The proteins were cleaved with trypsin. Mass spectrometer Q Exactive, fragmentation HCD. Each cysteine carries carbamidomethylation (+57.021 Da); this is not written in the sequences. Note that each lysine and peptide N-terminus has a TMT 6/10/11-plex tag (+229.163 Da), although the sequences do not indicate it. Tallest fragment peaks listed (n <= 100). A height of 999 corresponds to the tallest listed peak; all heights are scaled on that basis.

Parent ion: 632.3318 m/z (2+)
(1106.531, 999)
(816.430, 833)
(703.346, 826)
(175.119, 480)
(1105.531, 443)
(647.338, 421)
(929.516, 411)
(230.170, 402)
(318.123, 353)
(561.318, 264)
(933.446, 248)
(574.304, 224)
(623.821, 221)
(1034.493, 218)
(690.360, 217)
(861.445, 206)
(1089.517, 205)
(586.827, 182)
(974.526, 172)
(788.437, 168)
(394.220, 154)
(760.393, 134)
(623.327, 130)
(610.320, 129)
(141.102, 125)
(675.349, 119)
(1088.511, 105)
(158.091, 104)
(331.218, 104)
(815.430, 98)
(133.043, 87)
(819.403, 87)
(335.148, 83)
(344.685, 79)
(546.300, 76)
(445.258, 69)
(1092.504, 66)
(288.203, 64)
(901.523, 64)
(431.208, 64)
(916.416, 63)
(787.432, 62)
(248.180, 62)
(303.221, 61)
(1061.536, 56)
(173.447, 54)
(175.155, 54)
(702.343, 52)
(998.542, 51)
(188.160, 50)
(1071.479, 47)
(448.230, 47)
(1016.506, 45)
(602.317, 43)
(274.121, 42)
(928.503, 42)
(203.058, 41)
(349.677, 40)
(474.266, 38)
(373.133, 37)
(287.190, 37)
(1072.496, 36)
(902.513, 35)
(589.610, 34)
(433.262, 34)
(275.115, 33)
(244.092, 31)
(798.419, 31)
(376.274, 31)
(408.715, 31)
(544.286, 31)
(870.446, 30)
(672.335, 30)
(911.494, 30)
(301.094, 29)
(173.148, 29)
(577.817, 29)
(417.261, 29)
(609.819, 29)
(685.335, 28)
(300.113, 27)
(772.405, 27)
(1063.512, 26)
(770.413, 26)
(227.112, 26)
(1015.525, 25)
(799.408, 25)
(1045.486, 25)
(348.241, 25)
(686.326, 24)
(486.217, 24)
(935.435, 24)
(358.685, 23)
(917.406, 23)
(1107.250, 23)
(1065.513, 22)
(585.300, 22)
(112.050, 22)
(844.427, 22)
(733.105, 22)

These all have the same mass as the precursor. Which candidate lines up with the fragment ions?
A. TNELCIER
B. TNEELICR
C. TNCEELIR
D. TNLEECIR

B, sequence TNEELICR.

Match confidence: 0.99
Peak assignments:
175.119  y1+ +R
335.148  y2+ +C
448.230  y3+ +I
561.318  y4+ +L
690.360  y5+ +E
819.403  y6+ +E
933.446  y7+ +N
331.218  b1+ +T
445.258  b2+ +N
574.304  b3+ +E
703.346  b4+ +E
816.430  b5+ +L
929.516  b6+ +I
158.091  y1-NH3+
318.123  y2-NH3+
431.208  y3-NH3+
544.286  y4-NH3+
916.416  y7-NH3+
685.335  b4-H2O+
798.419  b5-H2O+
799.408  b5-NH3+
303.221  a1+
417.261  a2+
675.349  a4+
788.437  a5+
901.523  a6+
623.327  precursor-H2O++
623.821  precursor-NH3++
244.092  NE internal
274.121  IC internal
373.133  NEE internal
486.217  NEEL internal
133.043  immonium C(cam)
230.170  cleaved tag